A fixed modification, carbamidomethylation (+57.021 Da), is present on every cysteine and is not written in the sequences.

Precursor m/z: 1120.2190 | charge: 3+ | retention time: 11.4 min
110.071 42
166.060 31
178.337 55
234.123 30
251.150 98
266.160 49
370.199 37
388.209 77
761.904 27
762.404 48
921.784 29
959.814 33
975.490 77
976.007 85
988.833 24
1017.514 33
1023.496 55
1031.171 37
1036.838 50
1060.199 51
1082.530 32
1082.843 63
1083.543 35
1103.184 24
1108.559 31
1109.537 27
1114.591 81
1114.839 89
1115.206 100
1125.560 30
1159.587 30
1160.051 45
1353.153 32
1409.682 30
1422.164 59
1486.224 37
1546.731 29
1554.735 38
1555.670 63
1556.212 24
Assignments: 110.07 -> imm(H); 251.15 -> b(2); 370.20 -> b(3)-H2O; 388.21 -> b(3); 761.90 -> b(14)²⁺; 762.40 -> b(14)²⁺+i; 975.49 -> b(18)²⁺; 1023.50 -> y(10); 1036.84 -> y(30)³⁺; 1159.59 -> b(22)-H2O²⁺; 1160.05 -> b(22)-NH3²⁺; 1353.15 -> b(26)²⁺; 1409.68 -> y(14); 1422.16 -> y(28)²⁺; 1486.22 -> y(29)²⁺; 1554.74 -> y(30)²⁺
ID: IHHKGGKAHRGTQNPSQDQGNSPSGKGISSQY
Match confidence: 60%
Observed mass: 3357.635 Da

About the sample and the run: Organism(s): Homo sapiens. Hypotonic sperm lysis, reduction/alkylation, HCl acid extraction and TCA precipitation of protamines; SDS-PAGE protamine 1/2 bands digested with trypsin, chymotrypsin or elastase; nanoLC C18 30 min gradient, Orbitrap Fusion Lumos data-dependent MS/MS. Proteolysis was carried out with chymotrypsin. Instrument | Orbitrap Fusion Lumos.